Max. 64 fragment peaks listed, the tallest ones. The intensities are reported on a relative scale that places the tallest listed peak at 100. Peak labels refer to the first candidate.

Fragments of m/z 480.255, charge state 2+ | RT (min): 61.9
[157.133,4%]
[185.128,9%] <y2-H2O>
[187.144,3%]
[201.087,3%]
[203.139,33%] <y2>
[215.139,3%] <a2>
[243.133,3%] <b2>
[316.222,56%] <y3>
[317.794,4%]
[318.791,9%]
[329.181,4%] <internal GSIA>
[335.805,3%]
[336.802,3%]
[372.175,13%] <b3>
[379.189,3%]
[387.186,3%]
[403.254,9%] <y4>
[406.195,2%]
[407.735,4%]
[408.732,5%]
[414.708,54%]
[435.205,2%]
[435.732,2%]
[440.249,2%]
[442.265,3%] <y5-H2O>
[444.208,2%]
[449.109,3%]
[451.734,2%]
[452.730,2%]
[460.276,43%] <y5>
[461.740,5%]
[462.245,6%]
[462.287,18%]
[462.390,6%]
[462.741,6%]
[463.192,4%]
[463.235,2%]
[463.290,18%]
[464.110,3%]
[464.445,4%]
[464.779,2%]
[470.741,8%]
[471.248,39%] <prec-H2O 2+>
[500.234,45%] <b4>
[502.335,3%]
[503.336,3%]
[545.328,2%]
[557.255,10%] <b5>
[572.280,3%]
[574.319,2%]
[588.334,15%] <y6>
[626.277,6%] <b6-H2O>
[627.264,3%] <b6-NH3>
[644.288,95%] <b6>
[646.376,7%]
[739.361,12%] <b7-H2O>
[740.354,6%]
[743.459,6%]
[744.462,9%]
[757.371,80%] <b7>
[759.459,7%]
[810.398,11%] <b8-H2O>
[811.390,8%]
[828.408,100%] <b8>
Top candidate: LEEQGSIAL, probability 99%
Modified residues: none
Molecular formula: C41H70N10O16
Calculated monoisotopic mass: 958.4971 Da
Explained intensity: 70%
Backbone bonds with an ion: 7 of 8
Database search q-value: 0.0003
Source protein: Spectrin alpha chain, non-erythrocytic 1 (SPTAN1, Q13813)
Residues: 1036-1044
Taxon: Homo sapiens
Order taken from the database: L1-E2

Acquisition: Species: Homo sapiens. Recorded for this sample: material: tumor tissue; clinical group: clear cell renal cell carcinoma; extract: HLA class I peptides (W6/32 immunoprecipitation). Proteolytic digestion was not part of the sample preparation. Note that the data were acquired on LTQ Orbitrap with CID fragmentation.